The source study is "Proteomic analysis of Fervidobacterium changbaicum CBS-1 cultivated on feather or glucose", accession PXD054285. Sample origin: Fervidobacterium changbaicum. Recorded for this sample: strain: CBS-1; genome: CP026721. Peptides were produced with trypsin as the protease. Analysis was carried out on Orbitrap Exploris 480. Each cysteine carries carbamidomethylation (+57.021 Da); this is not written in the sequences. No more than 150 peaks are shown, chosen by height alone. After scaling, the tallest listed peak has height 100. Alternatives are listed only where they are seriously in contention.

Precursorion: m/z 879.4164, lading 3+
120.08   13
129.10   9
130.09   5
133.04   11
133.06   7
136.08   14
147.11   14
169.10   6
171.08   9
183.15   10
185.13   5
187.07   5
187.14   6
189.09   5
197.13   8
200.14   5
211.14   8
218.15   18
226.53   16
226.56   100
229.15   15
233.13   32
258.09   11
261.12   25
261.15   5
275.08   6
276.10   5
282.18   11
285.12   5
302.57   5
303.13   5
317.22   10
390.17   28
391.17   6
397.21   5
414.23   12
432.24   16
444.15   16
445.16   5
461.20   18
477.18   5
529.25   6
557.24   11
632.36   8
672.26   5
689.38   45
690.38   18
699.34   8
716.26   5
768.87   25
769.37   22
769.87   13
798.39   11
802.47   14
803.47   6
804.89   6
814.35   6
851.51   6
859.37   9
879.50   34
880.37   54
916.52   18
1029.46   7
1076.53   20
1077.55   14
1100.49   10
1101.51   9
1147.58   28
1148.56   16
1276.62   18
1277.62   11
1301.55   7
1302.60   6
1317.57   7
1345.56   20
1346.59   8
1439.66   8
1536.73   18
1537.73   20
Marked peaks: y1-H2O 129.10; y1-NH3 130.09; C(cam) immonium 133.04; Y immonium 136.08; y1 147.11; b2-H2O 171.08; b2 189.09; y2-H2O 200.14; y2 218.15; int(LAP) 282.18; b3-H2O 285.12; b3 303.13; y3 317.22; int(PYE) 390.17; int(PYE) isotope 391.17; y4-H2O 414.23; y4 432.24; int(PCGE) 444.15; int(PCGE) isotope 445.16; int(APYE) 461.20; int(PCGEI) 557.24; y6 632.36; y7 689.38; y7 isotope 690.38; y14++ 768.87; y14++ isotope 769.37; y14++ 2nd isotope 769.87; y8 802.47; y8 isotope 803.47; b8 859.37; y9 916.52; b10 1029.46; y10 1076.53; b11 1100.49; b11 isotope 1101.51; y11 1147.58; y12 1276.62; y12 isotope 1277.62; y13 1439.66; y14 1536.73; y14 isotope 1537.73
Top candidate: STNPCGEIGLAPYEACNLGSIDVAK, 99%
Modified residues: only the fixed ones
Formula: C111H178N30O40S2
Monoisotopic mass: 2635.2258 Da
Bonds covered: 17 of 24
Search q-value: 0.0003
Organism: Fervidobacterium changbaicum
Neutral mass: 2635.227 Da